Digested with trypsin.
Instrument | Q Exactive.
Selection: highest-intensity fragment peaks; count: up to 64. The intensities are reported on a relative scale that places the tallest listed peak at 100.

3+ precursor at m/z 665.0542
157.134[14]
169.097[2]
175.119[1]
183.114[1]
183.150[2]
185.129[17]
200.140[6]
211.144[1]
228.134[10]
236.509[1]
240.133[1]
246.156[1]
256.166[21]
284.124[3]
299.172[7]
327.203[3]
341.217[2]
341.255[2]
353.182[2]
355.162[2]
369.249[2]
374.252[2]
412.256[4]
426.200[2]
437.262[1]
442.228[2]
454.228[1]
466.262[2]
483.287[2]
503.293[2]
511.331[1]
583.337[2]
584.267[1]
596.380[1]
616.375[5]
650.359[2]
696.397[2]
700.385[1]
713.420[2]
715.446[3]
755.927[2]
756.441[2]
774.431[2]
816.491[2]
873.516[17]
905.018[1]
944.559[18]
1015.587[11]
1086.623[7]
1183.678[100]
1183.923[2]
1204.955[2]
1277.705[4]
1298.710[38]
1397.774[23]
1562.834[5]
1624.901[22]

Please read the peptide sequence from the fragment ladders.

The neutral mass calculated from the precursor m/z 665.0542 and charge 3+ is 1992.141 Da.

y series, C-terminal residue first, counted from water plus a proton (19.018):
y1 175.119: +156.101 = R
y2 246.156: +71.037 = A
y3 374.252: +128.096 = K
y4 503.293: +129.041 = E
y5 616.375: +113.082 = L/I
y6 715.446: +99.071 = V
y7 816.491: +101.045 = T
y8 873.516: +57.025 = G
y9 944.559: +71.043 = A
y10 1015.587: +71.028 = A
y11 1086.623: +71.036 = A
y12 1183.678: +97.055 = P
y13 1298.710: +115.032 = D
y14 1397.774: +99.064 = V
y16 1624.901: +227.127 = tentatively A + R, or L/I + N, or Q + V, order unknown
Beyond the last y ion, up to the whole peptide (MH+): 368.25 = residues not identified by this step

Beginning at a proton (1.007), read the b ions from the N-terminus:
b2 185.129: +184.122 = tentatively A + L/I, order unknown
b3 256.166: +71.037 = A
b4 369.249: +113.083 = L/I
b5 483.287: +114.038 = N
b6 596.380: +113.093 = L/I

Result: [gap 184.122]ALNLVDPAAAGTVLEKAR, incomplete where a mass is shown. L is written for L/I.

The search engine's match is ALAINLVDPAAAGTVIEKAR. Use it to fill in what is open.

The gap of 184.122 is AL, calculated 184.121.
The whole peptide comes to 1992.137 Da, against 1992.141 measured.

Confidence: firm, 99%
Assignments: [(157.134, "a2"), (169.097, "internal-PA"), (175.119, "y1"), (185.129, "b2"), (200.140, "internal-KA"), (228.134, "internal-IN"), (240.133, "internal-PAA"), (246.156, "y2"), (256.166, "b3"), (284.124, "internal-DPA"), (299.172, "internal-AIN"), (327.203, "internal-NLV"), (341.217, "internal-INL"), (341.255, "a4"), (355.162, "internal-DPAA"), (369.249, "b4"), (374.252, "y3"), (412.256, "internal-LAIN"), (437.262, "y8++"), (442.228, "internal-NLVD"), (466.262, "b5-NH3"), (483.287, "b5"), (503.293, "y4"), (583.337, "y12-H2O++"), (596.380, "b6"), (616.375, "y5"), (715.446, "y6"), (755.927, "y15++"), (816.491, "y7"), (873.516, "y8"), (905.018, "y18++"), (944.559, "y9"), (1015.587, "y10"), (1086.623, "y11"), (1183.678, "y12"), (1298.710, "y13"), (1397.774, "y14"), (1624.901, "y16")]